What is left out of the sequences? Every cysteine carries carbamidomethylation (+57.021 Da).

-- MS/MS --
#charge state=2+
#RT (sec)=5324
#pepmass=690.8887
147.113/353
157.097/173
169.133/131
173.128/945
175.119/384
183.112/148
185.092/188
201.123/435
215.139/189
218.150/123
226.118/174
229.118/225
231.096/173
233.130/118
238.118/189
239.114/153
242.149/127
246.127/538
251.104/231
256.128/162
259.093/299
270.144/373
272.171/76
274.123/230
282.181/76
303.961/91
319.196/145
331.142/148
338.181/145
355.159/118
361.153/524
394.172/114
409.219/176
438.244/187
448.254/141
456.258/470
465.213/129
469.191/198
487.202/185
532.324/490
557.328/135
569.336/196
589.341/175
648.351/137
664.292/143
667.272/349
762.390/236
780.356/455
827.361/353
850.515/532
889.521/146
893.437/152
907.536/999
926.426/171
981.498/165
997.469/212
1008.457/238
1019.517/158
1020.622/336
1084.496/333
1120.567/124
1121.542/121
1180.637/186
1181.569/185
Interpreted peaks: 147.113 [y1 +K] | 218.150 [y2 +A] | 319.196 [y3 +T] | 456.258 [y4 +H] | 569.336 [y5 +I] | 850.515 [y8 +PAL] | 907.536 [y9 +G] | 1020.622 [y10 +L] | 1180.637 [y11 +C] | 201.123 [b2 +SL] | 361.153 [b3 +C] | 438.244 [y4-H2O] | 889.521 [y9-H2O] | 183.112 [b2-H2O] | 173.128 [a2] | 226.118 [internal GPA] | 282.181 [internal PAL] | 331.142 [internal CLG] | 532.324 [internal PALIH]
Best match: SLCLGPALIHTAK [99%]
PTMs: only the fixed ones
Formula: C61H105N17O17S
Theoretical neutral mass: 1379.7595 Da
Share of listed intensity explained: 42%
Protein: Succinate dehydrogenase cytochrome b560 subunit, mitochondrial (SDHC, Q99643)
Location: 105-117
Order not shown by the fragments: S1-L2, P6-L8

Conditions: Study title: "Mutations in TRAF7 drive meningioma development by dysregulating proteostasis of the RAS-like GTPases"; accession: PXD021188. The sample derives from Homo sapiens. Experimental condition: material: primary meningeal cells; extract: tryptic digest, total proteome. The enzyme used for digestion was trypsin. Note that the instrument was Q Exactive HF.